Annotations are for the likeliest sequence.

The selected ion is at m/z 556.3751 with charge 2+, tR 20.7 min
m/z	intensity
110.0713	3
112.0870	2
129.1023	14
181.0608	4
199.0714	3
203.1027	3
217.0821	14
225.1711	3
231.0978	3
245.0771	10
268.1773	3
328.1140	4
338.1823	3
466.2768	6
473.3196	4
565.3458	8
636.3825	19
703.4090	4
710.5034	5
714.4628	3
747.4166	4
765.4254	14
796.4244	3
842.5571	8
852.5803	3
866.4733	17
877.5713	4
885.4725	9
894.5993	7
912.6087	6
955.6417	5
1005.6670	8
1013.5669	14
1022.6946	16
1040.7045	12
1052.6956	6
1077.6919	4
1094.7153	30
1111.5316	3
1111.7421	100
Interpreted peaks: 473.3196 (y4) | 714.4628 (y6) | 842.5571 (y7) | 955.6417 (y8) | 894.5993 (b7) | 1022.6946 (b8) | 877.5713 (b7-NH3) | 1005.6670 (b8-NH3) | 1111.7421 (precursor) | 112.0870 (imm. R-NH3)
Candidate: RLKIQVRKA
Est. probability: 90%
Next best: none
Formula: C49H94N18O11
Bonds covered: 6 of 8
Protein's organism: Homo sapiens
Neutral mass: 1110.736 Da

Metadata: Species: Homo sapiens. Conditions of this sample: material: lung tumor tissue; clinical group: non-small cell lung carcinoma; extract: MHC class I immunoprecipitation (W6/32), eluted peptides. Sample preparation did not include digestion with a protease. These spectra were measured on orbitrap.